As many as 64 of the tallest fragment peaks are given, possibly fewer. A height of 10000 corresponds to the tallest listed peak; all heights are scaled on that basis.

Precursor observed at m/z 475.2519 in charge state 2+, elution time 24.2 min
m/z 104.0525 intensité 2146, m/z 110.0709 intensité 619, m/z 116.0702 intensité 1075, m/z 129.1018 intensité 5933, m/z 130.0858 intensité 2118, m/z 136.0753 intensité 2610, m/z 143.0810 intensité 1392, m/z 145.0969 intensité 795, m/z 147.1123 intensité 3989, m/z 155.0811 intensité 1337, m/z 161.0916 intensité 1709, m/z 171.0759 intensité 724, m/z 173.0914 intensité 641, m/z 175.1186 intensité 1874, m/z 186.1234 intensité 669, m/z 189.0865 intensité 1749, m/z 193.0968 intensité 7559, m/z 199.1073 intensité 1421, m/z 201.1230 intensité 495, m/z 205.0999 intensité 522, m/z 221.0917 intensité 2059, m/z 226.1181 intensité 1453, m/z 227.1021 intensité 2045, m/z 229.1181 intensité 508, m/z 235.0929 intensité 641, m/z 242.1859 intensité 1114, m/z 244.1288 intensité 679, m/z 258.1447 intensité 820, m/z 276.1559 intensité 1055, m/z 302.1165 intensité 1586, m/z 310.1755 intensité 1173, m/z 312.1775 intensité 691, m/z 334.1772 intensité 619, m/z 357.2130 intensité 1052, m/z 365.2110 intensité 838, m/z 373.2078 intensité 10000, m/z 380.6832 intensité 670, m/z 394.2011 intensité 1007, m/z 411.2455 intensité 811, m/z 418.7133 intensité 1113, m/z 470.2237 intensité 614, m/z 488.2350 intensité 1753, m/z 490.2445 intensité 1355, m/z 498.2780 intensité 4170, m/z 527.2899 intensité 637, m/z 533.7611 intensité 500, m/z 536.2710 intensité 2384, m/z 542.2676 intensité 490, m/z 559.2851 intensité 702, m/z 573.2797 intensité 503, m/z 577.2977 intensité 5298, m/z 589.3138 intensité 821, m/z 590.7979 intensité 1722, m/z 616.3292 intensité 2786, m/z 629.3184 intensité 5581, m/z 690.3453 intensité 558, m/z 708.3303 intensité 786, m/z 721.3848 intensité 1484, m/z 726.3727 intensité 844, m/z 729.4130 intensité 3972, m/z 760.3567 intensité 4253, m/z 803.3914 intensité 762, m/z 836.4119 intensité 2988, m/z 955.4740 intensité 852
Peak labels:
129.1018: y1-H2O
130.0858: y1-NH3
136.0753: immonium Y
147.1123: y1
193.0968: a2
199.1073: internal-PE-CO
221.0917: b2
227.1021: internal-PE
242.1859: internal-LK
244.1288: internal-KD
258.1447: y2-H2O
276.1559: y2
334.1772: b3
357.2130: internal-LKD
365.2110: y6^2+
373.2078: y3
470.2237: y4-H2O
488.2350: y4
559.2851: b5-H2O
577.2977: b5
616.3292: y5
729.4130: y6
803.3914: b7
Match: GYLKDPEK, probability 0.99
Molecular formula: C43H68N10O14
Theoretical neutral mass: 948.4916 Da
Precursor mass error: -2.5 ppm
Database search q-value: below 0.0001

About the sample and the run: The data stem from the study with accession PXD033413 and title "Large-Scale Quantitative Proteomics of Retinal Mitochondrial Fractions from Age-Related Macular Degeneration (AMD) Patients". The specimen is from Homo sapiens. Experimental condition: material: retinal pigment epithelium, organelle-enriched fraction; clinical group: no AMD (Minnesota Grading System stage 1). The protein sample was treated with trypsin for digestion. Spectra from Orbitrap Fusion Lumos.